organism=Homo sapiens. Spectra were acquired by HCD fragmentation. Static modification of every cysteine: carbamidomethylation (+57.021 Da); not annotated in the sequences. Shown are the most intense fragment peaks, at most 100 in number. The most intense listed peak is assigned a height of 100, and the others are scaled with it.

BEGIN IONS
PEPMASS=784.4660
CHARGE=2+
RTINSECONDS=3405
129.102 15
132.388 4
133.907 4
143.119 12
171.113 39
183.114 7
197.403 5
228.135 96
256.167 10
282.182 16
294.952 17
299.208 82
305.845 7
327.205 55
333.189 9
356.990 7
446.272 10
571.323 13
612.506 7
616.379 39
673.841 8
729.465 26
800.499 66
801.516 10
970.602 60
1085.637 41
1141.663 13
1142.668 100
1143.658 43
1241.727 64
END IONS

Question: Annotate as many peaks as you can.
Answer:
  333.189 y3 +SAR
  446.272 y4 +L
  616.379 y6 +GI
  729.465 y7 +L
  800.499 y8 +A
  970.602 y10 +GL
  1085.637 y11 +N(deam)
  1241.727 y13 +VG
  171.113 b2 +VA
  228.135 b3 +G
  327.205 b4 +V
  143.119 a2
  299.208 a4
  256.167 int. GVV

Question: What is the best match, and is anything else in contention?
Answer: VAGVVGN(deam)GLALGILSAR
Probability correct: 0.99

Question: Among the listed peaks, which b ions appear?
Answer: b2, b3 and b4.